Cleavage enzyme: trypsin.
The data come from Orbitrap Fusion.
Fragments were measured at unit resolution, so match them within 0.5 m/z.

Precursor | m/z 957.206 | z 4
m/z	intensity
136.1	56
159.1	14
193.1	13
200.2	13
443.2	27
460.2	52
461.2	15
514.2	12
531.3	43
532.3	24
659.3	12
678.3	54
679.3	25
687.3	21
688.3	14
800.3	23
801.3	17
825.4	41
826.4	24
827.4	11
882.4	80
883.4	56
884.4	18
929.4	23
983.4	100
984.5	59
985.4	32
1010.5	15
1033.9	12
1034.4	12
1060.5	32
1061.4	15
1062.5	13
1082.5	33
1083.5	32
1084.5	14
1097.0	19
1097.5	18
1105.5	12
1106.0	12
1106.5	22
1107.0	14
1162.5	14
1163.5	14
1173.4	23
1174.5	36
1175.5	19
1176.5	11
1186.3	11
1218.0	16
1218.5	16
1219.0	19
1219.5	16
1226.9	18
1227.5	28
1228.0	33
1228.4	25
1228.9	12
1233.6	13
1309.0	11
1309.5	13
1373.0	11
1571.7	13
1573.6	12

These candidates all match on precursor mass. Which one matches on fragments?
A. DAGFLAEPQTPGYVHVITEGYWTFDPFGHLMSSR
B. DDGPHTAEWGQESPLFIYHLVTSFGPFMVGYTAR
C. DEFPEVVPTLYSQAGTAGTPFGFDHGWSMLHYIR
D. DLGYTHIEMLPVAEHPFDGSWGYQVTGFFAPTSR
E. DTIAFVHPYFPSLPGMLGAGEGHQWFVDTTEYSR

Final answer: D, DLGYTHIEMLPVAEHPFDGSWGYQVTGFFAPTSR. Series b and y, matched ions: 5 for A, 6 for B, 7 for C, 19 for D and 4 for E.

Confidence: 99%
Assignments: 136.1 -> imm(Y), 159.1 -> imm(W), 443.2 -> y_4-NH3, 460.2 -> y_4, 461.2 -> y_4 iso1, 514.2 -> y_5-NH3, 531.3 -> y_5, 659.3 -> a_6, 678.3 -> y_6, 679.3 -> y_6 iso1, 687.3 -> b_6 or y_12²⁺, 800.3 -> b_7, 825.4 -> y_7, 826.4 -> y_7 iso1, 882.4 -> y_8, 883.4 -> y_8 iso1, 929.4 -> b_8, 983.4 -> y_9, 984.5 -> y_9 iso1, 1033.9 -> b_18²⁺, 1060.5 -> b_9 or y_19²⁺, 1082.5 -> y_10, 1105.5 -> b_20²⁺, 1173.4 -> b_10, 1218.0 -> b_33³⁺ or b_22-H2O²⁺, 1227.5 -> b_22²⁺, 1309.0 -> b_23²⁺, 1373.0 -> b_24²⁺